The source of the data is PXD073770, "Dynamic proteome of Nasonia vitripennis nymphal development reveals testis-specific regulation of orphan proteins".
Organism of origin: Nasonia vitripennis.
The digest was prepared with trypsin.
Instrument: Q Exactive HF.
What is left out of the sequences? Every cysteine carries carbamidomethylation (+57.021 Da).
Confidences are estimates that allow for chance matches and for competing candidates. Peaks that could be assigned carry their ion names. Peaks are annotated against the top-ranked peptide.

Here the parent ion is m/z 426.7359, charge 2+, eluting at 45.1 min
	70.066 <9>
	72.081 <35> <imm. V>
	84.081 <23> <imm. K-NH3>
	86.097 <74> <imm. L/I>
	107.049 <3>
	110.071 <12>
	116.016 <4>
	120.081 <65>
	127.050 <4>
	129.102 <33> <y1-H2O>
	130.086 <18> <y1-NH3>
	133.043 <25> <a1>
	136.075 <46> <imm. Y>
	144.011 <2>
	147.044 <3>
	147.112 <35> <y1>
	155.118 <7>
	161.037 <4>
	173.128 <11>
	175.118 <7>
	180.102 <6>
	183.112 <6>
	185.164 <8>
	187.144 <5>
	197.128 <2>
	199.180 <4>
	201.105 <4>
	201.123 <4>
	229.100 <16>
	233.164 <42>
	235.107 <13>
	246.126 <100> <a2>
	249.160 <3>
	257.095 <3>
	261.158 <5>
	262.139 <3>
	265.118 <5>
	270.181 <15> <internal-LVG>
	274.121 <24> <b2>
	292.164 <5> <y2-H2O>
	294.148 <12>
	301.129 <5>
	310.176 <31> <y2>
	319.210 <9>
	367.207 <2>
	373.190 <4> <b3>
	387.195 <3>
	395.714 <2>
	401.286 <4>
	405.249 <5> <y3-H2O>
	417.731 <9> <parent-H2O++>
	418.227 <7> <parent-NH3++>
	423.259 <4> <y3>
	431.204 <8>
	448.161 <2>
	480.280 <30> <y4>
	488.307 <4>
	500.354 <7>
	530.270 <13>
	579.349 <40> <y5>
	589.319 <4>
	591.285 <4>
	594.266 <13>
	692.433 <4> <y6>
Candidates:
1. CLVGLYK - firm
Modifications: only the fixed ones | Chemical formula: C39H65N9O10S | Calculated mass: 851.4575 Da | Precursor error: -0.3 ppm | Bonds covered: 6 of 6 | Protein's organism: Nasonia vitripennis | Precursor neutral mass: 851.457 Da